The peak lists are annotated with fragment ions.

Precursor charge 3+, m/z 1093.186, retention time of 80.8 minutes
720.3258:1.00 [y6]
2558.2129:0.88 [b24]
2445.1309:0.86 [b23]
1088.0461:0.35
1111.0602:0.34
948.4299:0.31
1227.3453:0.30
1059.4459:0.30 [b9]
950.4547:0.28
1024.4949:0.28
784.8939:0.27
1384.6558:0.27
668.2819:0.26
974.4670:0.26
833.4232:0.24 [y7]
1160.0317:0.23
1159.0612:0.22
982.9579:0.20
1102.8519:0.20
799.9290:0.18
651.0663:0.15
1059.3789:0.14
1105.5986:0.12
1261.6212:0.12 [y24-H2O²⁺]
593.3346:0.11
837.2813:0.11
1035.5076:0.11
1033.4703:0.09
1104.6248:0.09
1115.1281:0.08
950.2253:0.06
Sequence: YQPDSFYGTPEGANIALASVYAEIPGDFER
Certainty: toss-up, 60%
Other possibilities: another sequence or form, toss-up, 40%
Measured neutral mass: 3276.536 Da

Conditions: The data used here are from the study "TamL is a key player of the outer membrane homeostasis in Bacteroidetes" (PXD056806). Organism: Flavobacterium johnsoniae. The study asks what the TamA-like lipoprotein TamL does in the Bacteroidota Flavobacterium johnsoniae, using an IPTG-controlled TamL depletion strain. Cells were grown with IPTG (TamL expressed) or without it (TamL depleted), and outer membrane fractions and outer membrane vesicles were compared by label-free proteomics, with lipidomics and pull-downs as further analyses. Sample conditions: medium: CYE medium. Proteolysis was carried out with trypsin. Acquisition instrument: timsTOF Pro.